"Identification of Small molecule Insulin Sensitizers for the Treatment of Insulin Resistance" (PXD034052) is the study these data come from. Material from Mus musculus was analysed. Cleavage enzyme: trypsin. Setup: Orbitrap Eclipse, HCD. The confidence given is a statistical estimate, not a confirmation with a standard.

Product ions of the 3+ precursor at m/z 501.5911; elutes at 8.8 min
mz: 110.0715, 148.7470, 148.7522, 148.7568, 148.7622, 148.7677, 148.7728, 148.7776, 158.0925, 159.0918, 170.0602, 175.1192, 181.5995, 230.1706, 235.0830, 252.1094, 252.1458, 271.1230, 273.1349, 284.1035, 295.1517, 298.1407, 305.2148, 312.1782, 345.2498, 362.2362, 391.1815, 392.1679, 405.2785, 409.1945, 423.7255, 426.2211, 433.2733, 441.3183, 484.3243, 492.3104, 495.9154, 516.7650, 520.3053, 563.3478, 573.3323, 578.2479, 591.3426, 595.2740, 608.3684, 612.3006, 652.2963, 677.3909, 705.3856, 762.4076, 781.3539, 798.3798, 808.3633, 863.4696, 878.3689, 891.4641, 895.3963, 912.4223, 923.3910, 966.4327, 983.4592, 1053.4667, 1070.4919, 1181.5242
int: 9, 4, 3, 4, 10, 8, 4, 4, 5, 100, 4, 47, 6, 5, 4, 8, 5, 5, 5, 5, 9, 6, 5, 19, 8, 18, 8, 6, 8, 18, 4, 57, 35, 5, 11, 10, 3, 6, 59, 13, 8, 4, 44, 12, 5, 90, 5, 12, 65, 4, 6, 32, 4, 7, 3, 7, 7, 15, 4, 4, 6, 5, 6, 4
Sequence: [TMTpro]-GASANWWNHR, probability 99%
PTMs: a TMTpro tag on the N-terminus
Formula: C61[13C]7H96N20[15N]2O17
Calculated mass: 1501.7499 Da
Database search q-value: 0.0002
Protein's organism: Mus musculus
Order not fixed by the main ion series: none
Annotated peaks:
ion	m/z
imm. H	110.0715
y1-NH3	158.0925
imm. W	159.0918
y1	175.1192
internal NH	252.1094
y2-NH3	295.1517
y4-NH3(2+)	298.1407
whole tag	305.2148
y2	312.1782
b1	362.2362
y5-NH3(2+)	391.1815
a2	405.2785
y3-NH3	409.1945
y3	426.2211
b2	433.2733
a3	492.3104
p-NH3(3+)	495.9154
b3	520.3053
a4	563.3478
b4-H2O	573.3323
b4	591.3426
y4-NH3	595.2740
y4	612.3006
a5	677.3909
b5	705.3856
y5-NH3	781.3539
y5	798.3798
a6	863.4696
b6	891.4641
y6-NH3	895.3963
y6	912.4223
y7-NH3	966.4327
y7	983.4592
y8-NH3	1053.4667
y8	1070.4919